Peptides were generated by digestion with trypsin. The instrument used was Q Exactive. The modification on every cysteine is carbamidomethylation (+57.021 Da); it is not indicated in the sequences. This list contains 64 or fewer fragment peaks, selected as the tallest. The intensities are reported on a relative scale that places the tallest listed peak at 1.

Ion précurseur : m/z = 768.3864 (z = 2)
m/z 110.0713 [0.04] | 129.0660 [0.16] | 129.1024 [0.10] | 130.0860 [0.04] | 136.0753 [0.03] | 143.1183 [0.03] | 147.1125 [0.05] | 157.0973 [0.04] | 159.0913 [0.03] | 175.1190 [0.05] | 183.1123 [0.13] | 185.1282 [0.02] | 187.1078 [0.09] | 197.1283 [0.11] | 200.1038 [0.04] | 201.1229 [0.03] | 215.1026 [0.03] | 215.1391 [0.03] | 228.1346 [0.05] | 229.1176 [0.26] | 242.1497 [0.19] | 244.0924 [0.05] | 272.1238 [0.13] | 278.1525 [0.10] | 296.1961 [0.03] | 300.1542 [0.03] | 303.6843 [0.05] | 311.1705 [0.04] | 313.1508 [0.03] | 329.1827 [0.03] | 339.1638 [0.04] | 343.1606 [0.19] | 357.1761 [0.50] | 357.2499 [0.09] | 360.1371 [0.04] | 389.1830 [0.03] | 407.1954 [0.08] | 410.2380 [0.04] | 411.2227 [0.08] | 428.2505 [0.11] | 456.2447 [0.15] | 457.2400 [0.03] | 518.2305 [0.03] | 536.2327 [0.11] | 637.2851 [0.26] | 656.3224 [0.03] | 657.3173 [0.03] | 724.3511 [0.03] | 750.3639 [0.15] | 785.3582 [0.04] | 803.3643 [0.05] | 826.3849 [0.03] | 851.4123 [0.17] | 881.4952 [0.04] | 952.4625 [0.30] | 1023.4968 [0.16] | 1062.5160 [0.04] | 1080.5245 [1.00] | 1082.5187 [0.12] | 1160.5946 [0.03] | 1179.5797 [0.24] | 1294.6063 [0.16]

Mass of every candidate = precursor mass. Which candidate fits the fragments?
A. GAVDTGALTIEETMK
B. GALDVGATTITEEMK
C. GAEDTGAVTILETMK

The answer is B.

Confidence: 0.99
Matched peaks: y10 = 1080.5245, b4 = 357.1761, y8 = 952.4625, internal LD = 229.1176, y5 = 637.2851, y11 = 1179.5797, internal DVGA = 343.1606, b3 = 242.1497, y7 = 851.4123, y12 = 1294.6063, y9 = 1023.4968, b2 = 129.0660, b5 = 456.2447, y6 = 750.3639, internal DVG = 272.1238, internal TI-H2O = 197.1283, a5 = 428.2505, y4 = 536.2327, y2 = 278.1525, y1-H2O = 129.1024, internal DV-CO = 187.1078, y3 = 407.1954, internal VGA = 228.1346, y1 = 147.1125, b4-H2O = 339.1638, y10-H2O = 1062.5160, internal TEE = 360.1371, internal VG = 157.0973, y1-NH3 = 130.0860, a4 = 329.1827, internal TI = 215.1391, internal LD-CO = 201.1229, y3-H2O = 389.1830, y4-H2O = 518.2305, internal ALD = 300.1542, internal DV = 215.1026, internal AL = 185.1282